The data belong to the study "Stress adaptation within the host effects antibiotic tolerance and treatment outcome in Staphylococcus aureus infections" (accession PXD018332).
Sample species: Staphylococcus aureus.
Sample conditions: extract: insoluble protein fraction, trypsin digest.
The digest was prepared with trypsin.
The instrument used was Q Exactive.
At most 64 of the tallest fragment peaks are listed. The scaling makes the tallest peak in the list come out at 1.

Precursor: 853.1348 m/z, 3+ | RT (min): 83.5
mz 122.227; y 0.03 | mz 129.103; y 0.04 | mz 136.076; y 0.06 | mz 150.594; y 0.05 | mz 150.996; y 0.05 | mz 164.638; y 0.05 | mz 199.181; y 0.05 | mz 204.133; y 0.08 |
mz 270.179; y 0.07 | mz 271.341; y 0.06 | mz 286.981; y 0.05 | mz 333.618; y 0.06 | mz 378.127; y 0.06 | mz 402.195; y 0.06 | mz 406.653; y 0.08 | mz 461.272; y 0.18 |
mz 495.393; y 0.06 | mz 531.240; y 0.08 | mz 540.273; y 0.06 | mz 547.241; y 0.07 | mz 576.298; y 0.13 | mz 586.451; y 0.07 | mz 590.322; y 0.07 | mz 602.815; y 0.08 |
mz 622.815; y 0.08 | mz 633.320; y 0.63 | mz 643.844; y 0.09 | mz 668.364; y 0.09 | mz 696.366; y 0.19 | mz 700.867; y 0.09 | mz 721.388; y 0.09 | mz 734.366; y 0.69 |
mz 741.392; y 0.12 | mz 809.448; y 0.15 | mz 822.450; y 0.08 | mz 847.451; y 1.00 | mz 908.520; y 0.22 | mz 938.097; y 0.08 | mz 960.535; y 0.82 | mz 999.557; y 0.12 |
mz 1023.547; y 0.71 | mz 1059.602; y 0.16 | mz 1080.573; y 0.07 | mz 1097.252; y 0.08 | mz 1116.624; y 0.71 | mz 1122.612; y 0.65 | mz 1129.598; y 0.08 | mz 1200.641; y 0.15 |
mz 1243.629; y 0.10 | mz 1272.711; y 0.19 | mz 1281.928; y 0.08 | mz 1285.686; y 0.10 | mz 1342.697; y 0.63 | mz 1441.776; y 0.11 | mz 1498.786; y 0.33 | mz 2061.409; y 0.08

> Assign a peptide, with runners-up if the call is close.
- TTSLHGVLVDVYGVGVLITGDSGIGK (confidence 0.99)

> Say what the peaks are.
y2	204.133
y5	461.272
y6	576.298
y7	633.320
y8	734.366
y9	847.451
y10	960.535
y11	1059.602
y12	1116.624
y14	1272.711
b5	540.273
b7	696.366
b8	809.448
b9	908.520
b10	1023.547
b11	1122.612
b12	1285.686
b13	1342.697
b14	1441.776
b14^2+	721.388
b15	1498.786
y1-18	129.103
int. GVL	270.179
Imm-Y	136.076

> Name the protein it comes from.
HPr kinase/phosphorylase (hprK, P60700), residues 132 to 157.